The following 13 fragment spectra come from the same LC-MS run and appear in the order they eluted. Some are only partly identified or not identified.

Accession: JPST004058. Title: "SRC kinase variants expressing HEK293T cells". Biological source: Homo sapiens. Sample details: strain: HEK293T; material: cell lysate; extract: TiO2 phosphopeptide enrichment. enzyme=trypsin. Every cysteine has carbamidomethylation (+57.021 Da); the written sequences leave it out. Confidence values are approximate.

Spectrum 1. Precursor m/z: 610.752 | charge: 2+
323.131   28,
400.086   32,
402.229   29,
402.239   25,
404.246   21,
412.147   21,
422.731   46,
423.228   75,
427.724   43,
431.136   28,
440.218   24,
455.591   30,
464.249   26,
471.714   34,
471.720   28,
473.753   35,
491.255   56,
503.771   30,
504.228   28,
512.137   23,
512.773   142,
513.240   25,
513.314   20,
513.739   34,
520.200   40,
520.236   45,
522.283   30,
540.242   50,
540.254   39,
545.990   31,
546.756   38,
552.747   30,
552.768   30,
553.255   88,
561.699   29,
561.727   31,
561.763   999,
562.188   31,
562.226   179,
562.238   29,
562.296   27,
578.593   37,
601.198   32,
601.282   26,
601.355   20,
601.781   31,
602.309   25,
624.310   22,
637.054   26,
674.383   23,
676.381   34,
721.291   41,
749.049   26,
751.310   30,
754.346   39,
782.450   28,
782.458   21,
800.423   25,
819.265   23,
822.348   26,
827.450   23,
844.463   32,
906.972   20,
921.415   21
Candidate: T(ph)PT(ph)SSGKPSAK
Estimated probability: 0.30
Next best: T(ph)PTS(ph)SGKPSAK (prob. 0.30); T(ph)PTSS(ph)GKPSAK (prob. 0.25)
The site of the modification is ambiguous.
From protein: DNA topoisomerase 2-beta (TOP2B, Q02880)
Peak annotations, taking the likeliest candidate: 402.239 y4, 422.731 y9-H3PO4^2, 471.720 y9^2, 520.236 y10^2, 561.763 parent-H3PO4^2, 674.383 y7, 721.291 b7-H3PO4, 819.265 b7, 844.463 y9-H3PO4

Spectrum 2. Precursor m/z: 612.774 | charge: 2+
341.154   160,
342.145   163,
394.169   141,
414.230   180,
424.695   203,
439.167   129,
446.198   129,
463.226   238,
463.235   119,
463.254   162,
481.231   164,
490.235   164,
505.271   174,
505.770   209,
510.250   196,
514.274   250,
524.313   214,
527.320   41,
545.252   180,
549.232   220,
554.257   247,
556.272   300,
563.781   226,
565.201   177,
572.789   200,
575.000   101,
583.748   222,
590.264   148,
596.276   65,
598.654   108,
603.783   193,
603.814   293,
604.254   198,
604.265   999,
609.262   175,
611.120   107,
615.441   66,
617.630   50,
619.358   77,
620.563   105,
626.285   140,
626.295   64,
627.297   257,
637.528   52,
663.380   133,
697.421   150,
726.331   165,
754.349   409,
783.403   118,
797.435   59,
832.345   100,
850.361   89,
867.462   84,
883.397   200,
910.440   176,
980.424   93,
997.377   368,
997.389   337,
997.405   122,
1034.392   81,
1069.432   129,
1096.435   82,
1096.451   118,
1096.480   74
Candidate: KVY(ph)QYSNSR
Estimated probability: 0.99
Next best: n/a
Theoretical neutral mass: 1223.5336 Da; From protein: Zinc finger E-box-binding homeobox 2 (ZEB2, O60315)
Peak annotations: 446.198 y4-NH3, 463.226 y4, 563.781 parent-H3PO4^2, 604.265 parent-NH3^2, 609.262 y5-NH3, 626.285 y5, 754.349 y6, 997.377 y7, 1096.451 y8

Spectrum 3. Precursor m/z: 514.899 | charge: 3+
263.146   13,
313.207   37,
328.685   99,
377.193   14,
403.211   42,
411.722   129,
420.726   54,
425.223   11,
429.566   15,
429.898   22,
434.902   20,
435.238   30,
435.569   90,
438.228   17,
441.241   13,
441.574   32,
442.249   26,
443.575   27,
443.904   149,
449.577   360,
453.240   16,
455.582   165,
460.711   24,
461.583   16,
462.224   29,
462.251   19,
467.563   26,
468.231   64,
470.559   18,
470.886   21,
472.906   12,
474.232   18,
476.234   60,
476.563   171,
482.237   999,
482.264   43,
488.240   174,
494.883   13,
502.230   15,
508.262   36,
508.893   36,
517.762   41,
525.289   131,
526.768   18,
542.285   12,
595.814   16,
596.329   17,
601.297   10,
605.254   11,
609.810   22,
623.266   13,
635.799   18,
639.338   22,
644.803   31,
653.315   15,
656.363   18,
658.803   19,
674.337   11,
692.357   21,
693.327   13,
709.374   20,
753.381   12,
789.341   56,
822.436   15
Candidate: RRET(ph)PS(ph)PRPMR
Estimated probability: 0.99
Next best: n/a
Theoretical neutral mass: 1541.6687 Da; From protein: Serine/arginine repetitive matrix protein 2 (SRRM2, Q9UQ35)
Peak annotations: 263.146 b4-H3PO4^2, 313.207 b2, 328.685 y5^2, 403.211 y3, 411.722 y7-H3PO4^2, 425.223 b3-NH3, 442.249 b3, 460.711 y7^2, 482.237 parent-H3PO4^3, 502.230 y8-H3PO4^2, 508.893 parent-H2O^3, 525.289 b4-H3PO4, 542.285 y4-NH3, 605.254 b4-H2O, 623.266 b4, 635.799 b10-H3PO4^2, 639.338 y5-NH3, 644.803 y10-H3PO4^2, 656.363 y5, 789.341 b6-H3PO4, 822.436 y7-H3PO4

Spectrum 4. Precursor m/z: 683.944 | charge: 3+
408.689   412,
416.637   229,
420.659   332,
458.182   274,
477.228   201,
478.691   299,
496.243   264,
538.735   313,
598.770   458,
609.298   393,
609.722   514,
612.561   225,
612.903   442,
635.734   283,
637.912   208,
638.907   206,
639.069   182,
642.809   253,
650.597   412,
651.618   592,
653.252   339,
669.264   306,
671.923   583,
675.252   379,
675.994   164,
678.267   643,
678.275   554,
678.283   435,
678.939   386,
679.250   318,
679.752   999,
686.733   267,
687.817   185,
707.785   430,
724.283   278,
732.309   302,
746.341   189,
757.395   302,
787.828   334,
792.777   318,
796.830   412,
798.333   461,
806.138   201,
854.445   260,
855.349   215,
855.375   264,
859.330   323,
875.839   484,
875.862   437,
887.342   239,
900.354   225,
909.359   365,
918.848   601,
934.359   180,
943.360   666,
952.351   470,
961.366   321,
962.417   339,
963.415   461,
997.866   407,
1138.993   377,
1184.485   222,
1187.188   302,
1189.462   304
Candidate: TLY(ph)EHYSGGESHNSSSSK
Estimated probability: 0.65
Next best: T(ph)LYEHYSGGESHNSSSSK (prob. 0.15); TLYEHY(ph)SGGESHNSSSSK (prob. 0.05)
The site of the modification is ambiguous.
From protein: Dual specificity protein kinase TTK (TTK, P33981)
Peak annotations, taking the likeliest candidate: 477.228 y5-H2O, 538.735 y11^2, 678.267 parent-NH3^3, 724.283 b5, 732.309 y14^2, 746.341 y7, 787.828 y15-H2O^2, 796.830 y15^2, 887.342 b6, 909.359 y16-H2O^2, 943.360 b17-H2O^2, 952.351 b17^2, 962.417 y9

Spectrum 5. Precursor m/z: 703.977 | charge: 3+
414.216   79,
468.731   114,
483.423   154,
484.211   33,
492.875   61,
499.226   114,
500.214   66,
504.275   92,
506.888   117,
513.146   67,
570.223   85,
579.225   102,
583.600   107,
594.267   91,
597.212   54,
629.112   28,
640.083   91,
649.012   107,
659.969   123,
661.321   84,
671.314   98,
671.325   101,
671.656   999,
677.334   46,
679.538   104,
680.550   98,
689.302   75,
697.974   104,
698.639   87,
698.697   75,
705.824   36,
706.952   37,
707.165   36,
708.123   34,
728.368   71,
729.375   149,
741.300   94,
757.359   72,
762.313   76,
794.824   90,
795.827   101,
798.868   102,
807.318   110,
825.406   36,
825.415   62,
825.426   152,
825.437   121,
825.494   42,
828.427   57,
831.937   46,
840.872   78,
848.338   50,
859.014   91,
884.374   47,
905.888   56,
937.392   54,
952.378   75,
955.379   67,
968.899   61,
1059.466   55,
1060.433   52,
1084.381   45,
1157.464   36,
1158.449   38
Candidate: SGRES(ph)VSTASDQPSHSLER
Estimated probability: 0.40
Next best: S(ph)GRESVSTASDQPSHSLER (prob. 0.35); SGRESVS(ph)TASDQPSHSLER (prob. 0.05); another sequence or form (prob. 0.20)
The site of the modification is ambiguous.
From protein: Partitioning defective 3 homolog (PARD3, Q8TEW0)
Peak annotations, taking the likeliest candidate: 468.731 y8-NH3^2, 499.226 b5-H3PO4, 504.275 y4, 570.223 b11-H2O^2, 579.225 b11^2, 594.267 b12-H3PO4^2, 597.212 b5, 671.314 parent-H3PO4^3, 697.974 parent-H2O^3, 728.368 y6, 757.359 y14^2, 794.824 b15-H2O^2, 825.426 y7, 840.872 y15^2, 937.392 b9-H2O, 955.379 b9, 1059.466 b11-H3PO4, 1157.464 b11

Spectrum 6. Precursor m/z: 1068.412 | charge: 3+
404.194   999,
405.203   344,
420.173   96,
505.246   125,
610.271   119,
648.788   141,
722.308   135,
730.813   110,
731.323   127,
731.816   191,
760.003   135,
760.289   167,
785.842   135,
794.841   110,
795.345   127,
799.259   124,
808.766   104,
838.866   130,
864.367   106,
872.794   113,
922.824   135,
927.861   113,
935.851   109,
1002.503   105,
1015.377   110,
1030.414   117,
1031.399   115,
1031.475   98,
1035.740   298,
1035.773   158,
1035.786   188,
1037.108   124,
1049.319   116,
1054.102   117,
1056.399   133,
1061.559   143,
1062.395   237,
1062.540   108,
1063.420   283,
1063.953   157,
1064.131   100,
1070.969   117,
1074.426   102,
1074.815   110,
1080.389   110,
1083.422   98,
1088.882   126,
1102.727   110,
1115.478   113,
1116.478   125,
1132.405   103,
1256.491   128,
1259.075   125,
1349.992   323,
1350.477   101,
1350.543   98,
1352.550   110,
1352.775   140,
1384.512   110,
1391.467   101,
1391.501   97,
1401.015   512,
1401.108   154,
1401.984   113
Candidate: HSSNSSSGPVSSSSATQS(ph)SSSDVDS(ph)DATPCK
Estimated probability: 0.15
Next best: HSSNSSSGPVSSSSATQS(ph)SSS(ph)DVDSDATPCK (prob. 0.05); HSSNSSSGPVSSSSATQS(ph)SS(ph)SDVDSDATPCK (prob. 0.05); HSSNSSSGPVSSSSATQS(ph)S(ph)SSDVDSDATPCK (prob. 0.05); another sequence or form (prob. 0.70)
The site of the modification is ambiguous.
Peak annotations, taking the likeliest candidate: 404.194 y3, 505.246 y4, 722.308 b16-NH3^2, 730.813 b16^2, 785.842 b17-H2O^2, 794.841 b17^2, 795.345 b17^2 M+1, 799.259 y14-H2O^2, 922.824 y16^2, 1035.740 parent-H3PO4^3, 1062.395 parent-H2O^3, 1080.389 y20-NH3^2, 1083.422 y21-H3PO4^2, 1088.882 y20^2, 1132.405 y21^2, 1349.992 b27^2, 1350.543 y13-H3PO4, 1391.501 b28-H2O^2

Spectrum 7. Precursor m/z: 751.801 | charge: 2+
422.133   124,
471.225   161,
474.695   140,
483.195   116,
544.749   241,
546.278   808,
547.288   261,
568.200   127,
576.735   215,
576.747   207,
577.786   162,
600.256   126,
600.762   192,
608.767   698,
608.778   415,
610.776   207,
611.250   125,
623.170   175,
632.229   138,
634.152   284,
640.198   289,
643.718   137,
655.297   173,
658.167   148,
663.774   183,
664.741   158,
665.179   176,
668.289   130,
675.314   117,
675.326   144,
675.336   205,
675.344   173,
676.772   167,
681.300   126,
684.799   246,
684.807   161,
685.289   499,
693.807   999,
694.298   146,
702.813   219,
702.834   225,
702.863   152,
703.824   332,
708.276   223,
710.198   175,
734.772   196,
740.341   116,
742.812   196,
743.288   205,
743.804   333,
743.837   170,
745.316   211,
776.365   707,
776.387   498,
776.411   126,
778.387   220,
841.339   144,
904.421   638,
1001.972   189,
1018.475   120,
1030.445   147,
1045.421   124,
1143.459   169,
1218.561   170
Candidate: STS(ph)ENQTEWNAR
Estimated probability: 0.80
Next best: S(ph)TSENQTEWNAR (prob. 0.15)
The site of the modification is ambiguous.
From protein: Centrosomal P4.1-associated protein (CPAP, Q9HC77)
Peak annotations, taking the likeliest candidate: 546.278 y4, 608.767 y10-H3PO4^2, 675.326 y5, 702.813 parent-H3PO4^2, 708.276 y11^2, 710.198 b6-NH3, 743.288 parent-NH3^2, 776.365 y6, 904.421 y7, 1018.475 y8, 1045.421 b9-H3PO4

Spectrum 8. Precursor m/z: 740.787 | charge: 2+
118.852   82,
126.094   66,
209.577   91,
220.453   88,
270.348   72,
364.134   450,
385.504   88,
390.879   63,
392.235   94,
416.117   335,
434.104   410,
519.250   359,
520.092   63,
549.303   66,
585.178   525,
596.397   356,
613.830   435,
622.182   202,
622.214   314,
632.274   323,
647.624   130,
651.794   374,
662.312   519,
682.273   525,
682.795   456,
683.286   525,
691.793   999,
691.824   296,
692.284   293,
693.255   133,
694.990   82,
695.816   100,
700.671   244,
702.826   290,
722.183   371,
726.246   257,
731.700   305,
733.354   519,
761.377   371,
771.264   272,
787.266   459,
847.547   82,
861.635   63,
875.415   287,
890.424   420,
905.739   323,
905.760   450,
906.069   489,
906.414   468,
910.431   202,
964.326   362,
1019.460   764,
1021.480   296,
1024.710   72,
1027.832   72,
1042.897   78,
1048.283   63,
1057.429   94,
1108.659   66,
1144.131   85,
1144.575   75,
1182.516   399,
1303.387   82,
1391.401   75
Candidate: S(ph)MYEEEINETR
Estimated probability: 0.99
Next best: n/a
Theoretical neutral mass: 1479.5589 Da; From protein: Lamin-B1 (LMNB1, P20700)
Peak annotations: 364.134 b3-H3PO4, 519.250 y4, 622.214 b5-H3PO4, 691.793 parent-H3PO4^2, 761.377 y6, 890.424 y7, 1019.460 y8, 1182.516 y9

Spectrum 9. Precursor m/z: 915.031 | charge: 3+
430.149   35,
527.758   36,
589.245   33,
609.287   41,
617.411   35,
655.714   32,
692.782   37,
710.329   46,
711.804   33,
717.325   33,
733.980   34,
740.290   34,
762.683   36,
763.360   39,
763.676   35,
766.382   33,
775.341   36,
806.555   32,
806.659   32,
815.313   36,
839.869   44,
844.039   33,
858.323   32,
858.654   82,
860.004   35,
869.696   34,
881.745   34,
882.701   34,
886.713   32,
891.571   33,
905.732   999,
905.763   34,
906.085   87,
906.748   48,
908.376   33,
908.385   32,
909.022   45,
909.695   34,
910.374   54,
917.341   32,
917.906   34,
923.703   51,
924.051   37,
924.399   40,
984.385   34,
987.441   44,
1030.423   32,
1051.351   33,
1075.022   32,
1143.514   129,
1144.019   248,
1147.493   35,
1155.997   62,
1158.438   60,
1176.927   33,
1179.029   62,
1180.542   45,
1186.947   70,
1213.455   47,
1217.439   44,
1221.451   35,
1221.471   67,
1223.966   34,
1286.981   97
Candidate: GLMAGGRPEGQYSEDEDTDTDEY(ph)K
Estimated probability: 0.30
Next best: GLMAGGRPEGQYSEDEDT(ph)DTDEYK (prob. 0.15); GLMAGGRPEGQYSEDEDTDT(ph)DEYK (prob. 0.10); another sequence or form (prob. 0.45)
The site of the modification is ambiguous.
Peak annotations, taking the likeliest candidate: 527.758 b11^2, 609.287 b12^2, 655.714 y10^2, 717.325 b14^2, 858.323 y22^3, 858.654 y22^3 M+1, 909.022 parent-H2O^3, 1176.927 y20-H2O^2, 1221.471 y21^2, 1286.981 y22^2

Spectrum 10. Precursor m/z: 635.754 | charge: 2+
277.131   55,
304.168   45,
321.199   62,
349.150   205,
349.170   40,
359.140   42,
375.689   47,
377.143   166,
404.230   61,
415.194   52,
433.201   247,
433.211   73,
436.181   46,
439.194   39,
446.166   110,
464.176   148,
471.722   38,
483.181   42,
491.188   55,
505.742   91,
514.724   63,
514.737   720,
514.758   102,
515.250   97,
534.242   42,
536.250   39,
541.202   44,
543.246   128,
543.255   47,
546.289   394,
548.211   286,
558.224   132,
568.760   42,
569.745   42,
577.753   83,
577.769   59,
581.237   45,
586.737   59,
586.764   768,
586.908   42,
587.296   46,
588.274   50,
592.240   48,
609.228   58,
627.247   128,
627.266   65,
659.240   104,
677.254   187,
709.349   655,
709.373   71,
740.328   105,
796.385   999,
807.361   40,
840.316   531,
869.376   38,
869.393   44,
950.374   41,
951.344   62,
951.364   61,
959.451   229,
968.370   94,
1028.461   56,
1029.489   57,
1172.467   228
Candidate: SGS(ph)YSYLEER
Estimated probability: 0.98
Next best: n/a
Theoretical neutral mass: 1269.4915 Da; From protein: Protein phosphatase 1 regulatory subunit 12A (PPP1R12A, O14974)
Peak annotations: 377.143 b4-H3PO4, 415.194 y3-H2O, 433.201 y3, 464.176 b5-H3PO4, 471.722 y7-NH3^2, 514.737 y8-H3PO4^2, 543.246 y9-H3PO4^2, 546.289 y4, 586.764 parent-H3PO4^2, 592.240 y9^2, 627.247 parent-NH3^2, 709.349 y5, 740.328 b7-H3PO4, 796.385 y6, 869.376 b8-H3PO4, 959.451 y7, 1028.461 y8-H3PO4

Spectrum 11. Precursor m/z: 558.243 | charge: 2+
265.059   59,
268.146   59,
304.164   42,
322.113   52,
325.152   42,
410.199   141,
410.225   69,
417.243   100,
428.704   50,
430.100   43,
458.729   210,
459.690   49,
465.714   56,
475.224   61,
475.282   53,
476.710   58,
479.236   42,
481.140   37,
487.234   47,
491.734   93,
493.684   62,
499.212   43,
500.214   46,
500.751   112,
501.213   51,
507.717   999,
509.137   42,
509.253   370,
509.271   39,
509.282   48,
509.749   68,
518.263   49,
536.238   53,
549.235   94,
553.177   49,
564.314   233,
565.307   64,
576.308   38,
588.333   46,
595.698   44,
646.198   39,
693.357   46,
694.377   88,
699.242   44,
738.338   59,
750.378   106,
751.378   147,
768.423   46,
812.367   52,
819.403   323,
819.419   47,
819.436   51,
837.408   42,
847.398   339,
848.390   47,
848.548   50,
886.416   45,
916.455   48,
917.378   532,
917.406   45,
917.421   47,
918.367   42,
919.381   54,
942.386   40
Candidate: TPS(ph)GEFLER
Estimated probability: 0.99
Next best: n/a
Theoretical neutral mass: 1114.4696 Da; From protein: FAS-associated factor 1 (FAF1, Q9UNN5)
Peak annotations: 265.059 int. PS(ph), 304.164 y2, 325.152 b4-H3PO4, 410.199 y7-H3PO4^2, 417.243 y3, 458.729 y8-H3PO4^2, 499.212 y8-NH3^2, 507.717 y8^2, 509.253 parent-H3PO4^2, 549.235 parent-H2O^2, 564.314 y4, 693.357 y5, 699.242 b6, 750.378 y6, 819.403 y7-H3PO4, 916.455 y8-H3PO4, 917.378 y7

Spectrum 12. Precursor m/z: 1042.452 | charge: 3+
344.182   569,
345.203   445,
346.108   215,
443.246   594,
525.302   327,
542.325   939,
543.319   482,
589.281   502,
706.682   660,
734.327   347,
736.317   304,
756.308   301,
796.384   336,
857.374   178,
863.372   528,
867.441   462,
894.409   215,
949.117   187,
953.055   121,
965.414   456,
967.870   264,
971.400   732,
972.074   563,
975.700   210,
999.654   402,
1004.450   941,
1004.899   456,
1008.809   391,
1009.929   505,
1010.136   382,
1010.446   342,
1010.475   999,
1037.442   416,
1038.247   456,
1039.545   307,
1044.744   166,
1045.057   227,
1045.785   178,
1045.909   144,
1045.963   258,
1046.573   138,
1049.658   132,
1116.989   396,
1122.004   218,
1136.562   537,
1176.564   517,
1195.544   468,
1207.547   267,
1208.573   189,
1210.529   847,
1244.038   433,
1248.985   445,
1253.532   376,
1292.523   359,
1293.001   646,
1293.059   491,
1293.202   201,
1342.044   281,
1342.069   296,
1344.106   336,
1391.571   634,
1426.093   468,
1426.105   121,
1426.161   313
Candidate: TLEVVSPSQSVTGSAGHTPYY(ph)QS(ph)PTDEK
Estimated probability: 0.20
Next best: TLEVVSPSQSVTGSAGHTPY(ph)YQS(ph)PTDEK (prob. 0.10); TLEVVSPSQSVTGSAGHT(ph)PYYQS(ph)PTDEK (prob. 0.10); another sequence or form (prob. 0.60)
The site of the modification is ambiguous.
Peak annotations, taking the likeliest candidate: 344.182 b3, 443.246 b4, 542.325 b5, 589.281 y5, 1248.985 y22^2, 1292.523 y23^2, 1293.059 y24-H3PO4^2, 1342.044 y24^2, 1391.571 y25^2

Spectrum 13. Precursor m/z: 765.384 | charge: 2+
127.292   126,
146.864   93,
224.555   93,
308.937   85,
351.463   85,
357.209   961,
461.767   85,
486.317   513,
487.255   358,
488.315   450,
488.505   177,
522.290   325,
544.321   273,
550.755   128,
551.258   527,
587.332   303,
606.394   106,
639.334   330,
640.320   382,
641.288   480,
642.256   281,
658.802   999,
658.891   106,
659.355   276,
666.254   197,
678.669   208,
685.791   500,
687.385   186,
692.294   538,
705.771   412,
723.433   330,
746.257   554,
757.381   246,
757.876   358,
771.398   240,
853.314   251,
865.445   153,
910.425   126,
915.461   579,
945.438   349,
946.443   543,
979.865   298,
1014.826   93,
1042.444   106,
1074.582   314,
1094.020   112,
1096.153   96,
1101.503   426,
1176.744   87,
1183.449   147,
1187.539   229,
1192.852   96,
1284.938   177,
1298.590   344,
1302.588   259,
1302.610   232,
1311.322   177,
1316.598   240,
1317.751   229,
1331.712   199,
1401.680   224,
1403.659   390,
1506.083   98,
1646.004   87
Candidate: KVEEVVY(ph)DLSIR
Estimated probability: 0.90
Next best: n/a
Theoretical neutral mass: 1528.7538 Da; From protein: Translin (TSN, Q15631)
Peak annotations: 357.209 b3, 488.315 y4, 945.438 y7, 1042.444 b8, 1302.588 y10